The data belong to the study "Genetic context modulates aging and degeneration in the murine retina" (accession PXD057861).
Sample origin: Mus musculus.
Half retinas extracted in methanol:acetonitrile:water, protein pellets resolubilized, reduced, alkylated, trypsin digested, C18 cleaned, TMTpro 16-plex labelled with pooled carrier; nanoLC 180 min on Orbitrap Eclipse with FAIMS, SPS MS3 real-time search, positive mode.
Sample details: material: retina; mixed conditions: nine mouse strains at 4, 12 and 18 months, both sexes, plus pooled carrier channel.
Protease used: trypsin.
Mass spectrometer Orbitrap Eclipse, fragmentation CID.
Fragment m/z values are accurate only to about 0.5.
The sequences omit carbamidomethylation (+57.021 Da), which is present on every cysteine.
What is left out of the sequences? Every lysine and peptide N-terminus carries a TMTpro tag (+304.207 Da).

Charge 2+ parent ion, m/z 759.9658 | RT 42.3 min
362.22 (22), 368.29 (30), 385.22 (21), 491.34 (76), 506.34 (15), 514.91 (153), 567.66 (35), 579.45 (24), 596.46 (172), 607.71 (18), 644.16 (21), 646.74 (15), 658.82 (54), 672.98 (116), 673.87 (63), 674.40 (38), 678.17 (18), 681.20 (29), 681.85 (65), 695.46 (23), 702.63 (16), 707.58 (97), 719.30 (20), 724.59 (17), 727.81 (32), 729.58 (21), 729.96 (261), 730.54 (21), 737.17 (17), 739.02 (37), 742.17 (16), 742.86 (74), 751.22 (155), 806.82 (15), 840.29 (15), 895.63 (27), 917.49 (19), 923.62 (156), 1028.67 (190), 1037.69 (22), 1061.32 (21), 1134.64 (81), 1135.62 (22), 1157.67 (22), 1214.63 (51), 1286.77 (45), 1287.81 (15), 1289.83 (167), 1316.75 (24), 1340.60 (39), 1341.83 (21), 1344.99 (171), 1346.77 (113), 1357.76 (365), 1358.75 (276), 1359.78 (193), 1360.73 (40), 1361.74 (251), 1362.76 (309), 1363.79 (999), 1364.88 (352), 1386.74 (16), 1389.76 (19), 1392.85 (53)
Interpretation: GEKPNPLR
Conf.: good, 95%
Next best: n/a
Mods: only the fixed ones | Error: -0.3 ppm | Explained intensity: 24% | Cleavages seen: 5 of 7 | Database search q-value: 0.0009 | Precursor neutral mass: 1517.917 Da
Assignments: 385.22 [y3 +PLR] | 596.46 [y5 +PN] | 1028.67 [y6 +K] | 514.91 [y6^2+] | 1157.67 [y7 +E] | 362.22 [b1 +G] | 491.34 [b2 +E] | 923.62 [b3 +K] | 1134.64 [b5 +PN] | 1344.99 [b7 +PL] | 672.98 [b7^2+] | 368.29 [y3-NH3] | 895.63 [a3] | 751.22 [p-H2O^2+] | 1135.62 [b5 iso1]